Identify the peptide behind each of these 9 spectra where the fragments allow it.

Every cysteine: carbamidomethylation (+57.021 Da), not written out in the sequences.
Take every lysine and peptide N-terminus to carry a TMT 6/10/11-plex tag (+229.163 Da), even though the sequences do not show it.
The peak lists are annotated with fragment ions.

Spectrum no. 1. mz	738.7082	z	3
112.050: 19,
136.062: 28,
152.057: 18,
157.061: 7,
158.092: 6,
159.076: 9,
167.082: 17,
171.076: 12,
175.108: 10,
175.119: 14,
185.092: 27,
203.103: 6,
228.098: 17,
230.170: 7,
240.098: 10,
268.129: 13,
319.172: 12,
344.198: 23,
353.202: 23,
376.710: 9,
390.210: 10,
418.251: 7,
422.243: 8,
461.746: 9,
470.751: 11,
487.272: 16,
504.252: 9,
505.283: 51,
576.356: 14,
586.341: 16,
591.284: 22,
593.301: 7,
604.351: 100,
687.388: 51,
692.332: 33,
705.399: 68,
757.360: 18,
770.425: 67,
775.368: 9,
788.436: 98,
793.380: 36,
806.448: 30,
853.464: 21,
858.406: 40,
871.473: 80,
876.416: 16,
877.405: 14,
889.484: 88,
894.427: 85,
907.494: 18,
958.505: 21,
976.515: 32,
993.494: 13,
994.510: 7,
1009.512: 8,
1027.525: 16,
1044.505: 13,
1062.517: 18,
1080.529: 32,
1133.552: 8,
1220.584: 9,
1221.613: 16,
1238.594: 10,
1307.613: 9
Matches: no reliable match

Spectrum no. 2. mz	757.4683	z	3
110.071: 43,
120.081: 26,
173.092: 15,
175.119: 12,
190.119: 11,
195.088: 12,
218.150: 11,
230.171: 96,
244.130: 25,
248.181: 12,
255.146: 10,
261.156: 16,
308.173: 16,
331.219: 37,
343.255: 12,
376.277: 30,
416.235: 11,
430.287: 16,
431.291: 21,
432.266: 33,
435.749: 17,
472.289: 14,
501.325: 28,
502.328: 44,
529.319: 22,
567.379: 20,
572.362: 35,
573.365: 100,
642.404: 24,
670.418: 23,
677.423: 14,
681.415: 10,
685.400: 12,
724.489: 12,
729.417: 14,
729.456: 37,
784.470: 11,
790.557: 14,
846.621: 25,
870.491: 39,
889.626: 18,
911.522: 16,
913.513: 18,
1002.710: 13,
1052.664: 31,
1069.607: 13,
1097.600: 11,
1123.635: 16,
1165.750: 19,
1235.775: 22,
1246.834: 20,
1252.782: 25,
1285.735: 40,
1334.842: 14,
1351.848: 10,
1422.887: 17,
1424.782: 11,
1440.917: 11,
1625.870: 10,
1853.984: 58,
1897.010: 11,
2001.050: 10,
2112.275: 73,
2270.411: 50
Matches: none found

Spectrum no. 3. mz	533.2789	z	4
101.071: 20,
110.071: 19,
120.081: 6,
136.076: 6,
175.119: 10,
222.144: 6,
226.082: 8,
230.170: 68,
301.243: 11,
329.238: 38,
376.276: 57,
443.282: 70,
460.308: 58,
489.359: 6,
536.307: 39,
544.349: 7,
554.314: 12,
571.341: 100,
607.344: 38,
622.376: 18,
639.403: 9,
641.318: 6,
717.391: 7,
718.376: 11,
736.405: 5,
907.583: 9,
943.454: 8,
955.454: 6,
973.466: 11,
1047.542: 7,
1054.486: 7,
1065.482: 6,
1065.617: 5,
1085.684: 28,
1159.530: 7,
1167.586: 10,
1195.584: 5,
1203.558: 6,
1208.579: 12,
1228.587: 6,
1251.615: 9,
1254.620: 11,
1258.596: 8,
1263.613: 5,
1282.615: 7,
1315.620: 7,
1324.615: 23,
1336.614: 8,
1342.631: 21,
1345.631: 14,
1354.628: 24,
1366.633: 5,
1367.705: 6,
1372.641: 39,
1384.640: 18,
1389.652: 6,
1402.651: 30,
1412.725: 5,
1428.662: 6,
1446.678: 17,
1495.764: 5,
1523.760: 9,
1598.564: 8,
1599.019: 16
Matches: no confident match

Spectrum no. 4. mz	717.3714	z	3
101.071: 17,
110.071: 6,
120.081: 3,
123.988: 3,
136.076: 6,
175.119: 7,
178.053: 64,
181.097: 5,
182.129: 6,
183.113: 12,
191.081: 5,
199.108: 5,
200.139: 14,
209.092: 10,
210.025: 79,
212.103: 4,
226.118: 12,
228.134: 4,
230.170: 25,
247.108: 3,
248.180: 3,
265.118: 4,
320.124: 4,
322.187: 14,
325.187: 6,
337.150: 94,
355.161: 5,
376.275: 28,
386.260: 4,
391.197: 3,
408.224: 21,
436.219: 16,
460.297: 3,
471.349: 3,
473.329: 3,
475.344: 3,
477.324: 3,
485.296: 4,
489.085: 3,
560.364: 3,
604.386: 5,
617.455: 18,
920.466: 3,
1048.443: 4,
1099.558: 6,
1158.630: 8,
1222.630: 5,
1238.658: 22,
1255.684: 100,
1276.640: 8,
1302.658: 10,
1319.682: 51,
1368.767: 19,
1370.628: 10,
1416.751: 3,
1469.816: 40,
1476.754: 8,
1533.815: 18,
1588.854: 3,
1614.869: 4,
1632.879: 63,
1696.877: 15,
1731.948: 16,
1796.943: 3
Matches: unassigned

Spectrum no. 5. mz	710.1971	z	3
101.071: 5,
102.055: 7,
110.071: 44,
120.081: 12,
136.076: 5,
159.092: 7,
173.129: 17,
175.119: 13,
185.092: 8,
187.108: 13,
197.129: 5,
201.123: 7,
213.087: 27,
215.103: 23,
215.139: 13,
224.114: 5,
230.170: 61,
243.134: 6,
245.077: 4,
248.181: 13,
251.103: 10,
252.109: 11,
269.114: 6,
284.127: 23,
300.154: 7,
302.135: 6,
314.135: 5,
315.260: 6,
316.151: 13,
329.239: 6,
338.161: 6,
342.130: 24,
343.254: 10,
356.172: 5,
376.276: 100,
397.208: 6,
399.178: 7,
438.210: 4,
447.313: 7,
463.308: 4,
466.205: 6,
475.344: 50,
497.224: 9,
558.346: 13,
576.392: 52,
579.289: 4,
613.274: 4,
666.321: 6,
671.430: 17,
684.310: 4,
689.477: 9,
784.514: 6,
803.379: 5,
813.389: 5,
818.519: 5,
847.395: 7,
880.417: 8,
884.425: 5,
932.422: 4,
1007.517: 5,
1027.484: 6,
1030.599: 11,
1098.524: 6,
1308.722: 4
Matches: no reliable match

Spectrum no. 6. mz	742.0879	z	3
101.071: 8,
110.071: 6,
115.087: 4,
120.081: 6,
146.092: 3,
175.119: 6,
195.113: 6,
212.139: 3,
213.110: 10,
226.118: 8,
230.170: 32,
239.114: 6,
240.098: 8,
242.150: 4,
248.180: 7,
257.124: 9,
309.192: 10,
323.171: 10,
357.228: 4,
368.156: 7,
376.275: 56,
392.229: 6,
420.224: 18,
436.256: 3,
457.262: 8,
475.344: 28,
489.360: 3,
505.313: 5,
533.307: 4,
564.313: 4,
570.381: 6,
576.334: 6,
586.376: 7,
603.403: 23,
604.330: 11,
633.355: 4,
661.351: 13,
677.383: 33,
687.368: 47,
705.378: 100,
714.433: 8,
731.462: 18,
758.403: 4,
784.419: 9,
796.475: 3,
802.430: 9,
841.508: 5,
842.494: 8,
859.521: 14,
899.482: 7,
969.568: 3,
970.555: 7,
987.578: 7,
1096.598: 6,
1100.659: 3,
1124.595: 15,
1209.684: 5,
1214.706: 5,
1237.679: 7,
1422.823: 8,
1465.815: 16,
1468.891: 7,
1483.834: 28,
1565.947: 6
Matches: no peptide assigned

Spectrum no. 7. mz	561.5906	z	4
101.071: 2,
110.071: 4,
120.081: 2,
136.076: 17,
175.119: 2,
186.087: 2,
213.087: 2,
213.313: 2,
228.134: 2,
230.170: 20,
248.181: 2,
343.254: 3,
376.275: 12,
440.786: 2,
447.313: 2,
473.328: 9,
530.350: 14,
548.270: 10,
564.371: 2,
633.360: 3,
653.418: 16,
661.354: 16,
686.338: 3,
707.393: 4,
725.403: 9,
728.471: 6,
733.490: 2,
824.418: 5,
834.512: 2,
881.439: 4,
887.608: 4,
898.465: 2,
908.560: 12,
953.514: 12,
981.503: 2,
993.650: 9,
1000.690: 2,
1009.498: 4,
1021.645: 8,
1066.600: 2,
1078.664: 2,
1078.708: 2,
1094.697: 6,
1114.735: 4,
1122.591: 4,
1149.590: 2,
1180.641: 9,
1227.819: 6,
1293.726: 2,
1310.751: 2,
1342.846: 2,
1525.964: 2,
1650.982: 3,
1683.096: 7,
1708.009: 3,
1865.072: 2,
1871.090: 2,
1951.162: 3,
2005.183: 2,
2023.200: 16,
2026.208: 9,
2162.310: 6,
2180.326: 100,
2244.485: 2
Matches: no reliable match

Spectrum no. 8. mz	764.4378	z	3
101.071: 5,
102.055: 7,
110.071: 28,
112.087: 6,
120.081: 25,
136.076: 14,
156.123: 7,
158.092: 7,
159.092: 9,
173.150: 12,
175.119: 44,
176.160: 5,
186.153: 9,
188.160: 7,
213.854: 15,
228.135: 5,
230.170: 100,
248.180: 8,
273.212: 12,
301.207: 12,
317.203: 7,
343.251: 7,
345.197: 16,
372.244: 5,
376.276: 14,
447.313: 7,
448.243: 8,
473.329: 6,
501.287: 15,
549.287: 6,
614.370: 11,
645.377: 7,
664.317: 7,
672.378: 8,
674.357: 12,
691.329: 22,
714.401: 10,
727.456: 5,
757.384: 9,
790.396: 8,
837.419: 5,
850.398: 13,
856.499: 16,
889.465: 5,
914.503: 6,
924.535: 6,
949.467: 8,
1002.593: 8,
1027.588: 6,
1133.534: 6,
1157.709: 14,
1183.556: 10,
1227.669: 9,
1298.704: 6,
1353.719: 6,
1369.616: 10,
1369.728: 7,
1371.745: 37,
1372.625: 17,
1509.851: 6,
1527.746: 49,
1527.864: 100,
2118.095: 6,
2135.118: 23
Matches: no confident match

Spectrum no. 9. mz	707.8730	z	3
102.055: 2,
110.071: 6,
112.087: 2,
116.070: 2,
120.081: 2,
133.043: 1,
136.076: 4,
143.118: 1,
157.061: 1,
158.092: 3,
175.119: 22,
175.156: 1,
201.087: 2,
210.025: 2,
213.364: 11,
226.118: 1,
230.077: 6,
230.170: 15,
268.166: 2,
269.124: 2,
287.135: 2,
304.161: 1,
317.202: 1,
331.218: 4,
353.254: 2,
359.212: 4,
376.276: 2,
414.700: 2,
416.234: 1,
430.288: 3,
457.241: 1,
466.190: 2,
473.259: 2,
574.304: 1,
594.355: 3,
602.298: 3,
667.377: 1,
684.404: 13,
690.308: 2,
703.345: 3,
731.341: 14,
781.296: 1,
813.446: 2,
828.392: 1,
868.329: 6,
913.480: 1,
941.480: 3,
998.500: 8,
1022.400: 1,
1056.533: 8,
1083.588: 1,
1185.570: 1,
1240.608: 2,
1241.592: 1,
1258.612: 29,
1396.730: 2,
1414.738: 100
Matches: no peptide assigned

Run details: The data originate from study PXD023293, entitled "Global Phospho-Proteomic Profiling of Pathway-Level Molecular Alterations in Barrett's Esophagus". The sample analysed here came from Homo sapiens. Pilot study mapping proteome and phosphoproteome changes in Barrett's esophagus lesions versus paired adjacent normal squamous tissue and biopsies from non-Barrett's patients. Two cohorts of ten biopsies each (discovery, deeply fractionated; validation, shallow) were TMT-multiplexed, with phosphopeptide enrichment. Protein cleavage by trypsin. The spectra were recorded on Q Exactive HF-X. These are deconvoluted peaks, so an ion of higher charge, the precursor included, can appear at its 1+ m/z.